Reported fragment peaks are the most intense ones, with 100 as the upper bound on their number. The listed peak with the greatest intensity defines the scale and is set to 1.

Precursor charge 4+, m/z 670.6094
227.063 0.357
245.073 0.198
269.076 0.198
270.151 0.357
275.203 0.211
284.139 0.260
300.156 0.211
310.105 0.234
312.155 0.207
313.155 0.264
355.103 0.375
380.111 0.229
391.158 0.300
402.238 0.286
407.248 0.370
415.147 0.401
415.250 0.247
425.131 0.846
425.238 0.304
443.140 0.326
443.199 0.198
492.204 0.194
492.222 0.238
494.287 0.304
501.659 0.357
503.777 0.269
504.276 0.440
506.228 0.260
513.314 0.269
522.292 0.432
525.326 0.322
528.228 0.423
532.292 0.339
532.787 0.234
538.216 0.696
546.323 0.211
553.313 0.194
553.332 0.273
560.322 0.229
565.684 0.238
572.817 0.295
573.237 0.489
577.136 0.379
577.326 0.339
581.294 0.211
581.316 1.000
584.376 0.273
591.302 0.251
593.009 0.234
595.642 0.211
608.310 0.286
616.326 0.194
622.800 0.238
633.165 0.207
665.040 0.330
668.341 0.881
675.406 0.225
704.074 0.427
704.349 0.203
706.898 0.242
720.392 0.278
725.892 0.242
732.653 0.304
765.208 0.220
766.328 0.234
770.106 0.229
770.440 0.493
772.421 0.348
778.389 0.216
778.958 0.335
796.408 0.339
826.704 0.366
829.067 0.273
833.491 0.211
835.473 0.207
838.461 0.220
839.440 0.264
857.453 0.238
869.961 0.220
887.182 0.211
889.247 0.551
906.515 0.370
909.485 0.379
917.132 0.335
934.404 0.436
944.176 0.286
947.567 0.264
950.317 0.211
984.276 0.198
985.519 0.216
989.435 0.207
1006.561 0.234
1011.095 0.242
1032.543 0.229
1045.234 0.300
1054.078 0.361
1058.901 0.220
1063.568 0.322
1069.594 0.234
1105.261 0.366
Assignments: 275.203 [y2] | 553.313 [y4] | 668.341 [y5] | 796.408 [y6] | 909.485 [y7] | 503.777 [y8²⁺] | 1063.568 [y9] | 532.292 [y9²⁺] | 425.238 [y11³⁺] | 522.292 [y13³⁺] | 593.009 [y15³⁺] | 665.040 [y17³⁺] | 577.326 [y20⁴⁺] | 245.073 [b2] | 778.389 [y6-H2O] | 227.063 [b2-H2O] | 443.140 [b4-H2O]
Proposed sequence: EDESILDTVIKYLPGPLQDMFKK [0.99]
Elemental formula: C122H195N27O38S; Matched intensity: 19%; Bond coverage: 13 of 22; From protein: Complexin-1 (Cplx1, P63040); Taxon: Mus musculus; Measured neutral mass: 2678.408 Da; Order taken from the database: E1-D2, S4-L6, D7-T8, V9-I10, K11-Y12, L13-P14, M20-F21

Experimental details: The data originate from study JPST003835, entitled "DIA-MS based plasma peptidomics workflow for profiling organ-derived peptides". Derived from Mus musculus. Recorded for this sample: material: cerebellum; extract: endogenous peptide extract. Enzyme: none (no digestion step). The peptides were measured on timsTOF HT.